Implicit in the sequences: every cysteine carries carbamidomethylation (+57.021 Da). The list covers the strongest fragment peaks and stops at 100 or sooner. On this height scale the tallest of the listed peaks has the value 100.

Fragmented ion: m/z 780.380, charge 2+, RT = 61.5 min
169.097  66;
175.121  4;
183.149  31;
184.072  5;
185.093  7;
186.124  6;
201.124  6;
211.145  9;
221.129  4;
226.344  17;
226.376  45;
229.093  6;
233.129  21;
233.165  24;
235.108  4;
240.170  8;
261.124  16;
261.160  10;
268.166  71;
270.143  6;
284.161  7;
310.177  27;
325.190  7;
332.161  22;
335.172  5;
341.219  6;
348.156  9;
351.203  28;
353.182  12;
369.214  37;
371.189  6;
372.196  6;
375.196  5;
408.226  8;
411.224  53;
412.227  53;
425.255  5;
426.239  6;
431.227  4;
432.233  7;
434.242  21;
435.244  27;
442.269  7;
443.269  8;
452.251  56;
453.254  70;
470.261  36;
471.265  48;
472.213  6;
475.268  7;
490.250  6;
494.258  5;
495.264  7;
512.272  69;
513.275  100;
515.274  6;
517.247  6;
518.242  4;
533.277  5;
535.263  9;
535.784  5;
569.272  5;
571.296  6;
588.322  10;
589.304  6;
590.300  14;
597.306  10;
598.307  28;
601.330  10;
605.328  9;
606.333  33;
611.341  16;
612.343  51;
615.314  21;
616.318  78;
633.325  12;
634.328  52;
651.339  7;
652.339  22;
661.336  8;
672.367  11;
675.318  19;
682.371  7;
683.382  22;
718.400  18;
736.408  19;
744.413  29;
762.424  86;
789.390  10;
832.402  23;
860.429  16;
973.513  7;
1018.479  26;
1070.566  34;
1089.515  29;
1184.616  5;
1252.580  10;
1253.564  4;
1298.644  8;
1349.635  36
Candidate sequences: {"PIPYAWCAPESLR": "90%"}
PTMs: only the fixed ones
Chemical formula: C72H106N18O19S
Matched intensity: 17%
From protein: Non-receptor tyrosine-protein kinase TNK1 (TNK1, Q13470)
Residues: 284-296
Observed mass: 1558.745 Da
Residues the ladder does not order: P1-I2, P9-L12
Peak identities:
175.121	y1
601.330	y5
672.367	y6
832.402	y7
1018.479	y8
1089.515	y9
1252.580	y10
1349.635	y11
675.318	y11 2+
211.145	b2
471.265	b4
453.254	b4-H2O
183.149	a2
443.269	a4

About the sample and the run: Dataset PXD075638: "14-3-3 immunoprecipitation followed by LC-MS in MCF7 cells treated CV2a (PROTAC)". Sample organism: Homo sapiens. Sample details: strain: MCF7; material: cells; extract: pan-14-3-3 immunoprecipitation. Cleaved with trypsin. Fragment spectra were generated by HCD and measured on Orbitrap Exploris 480.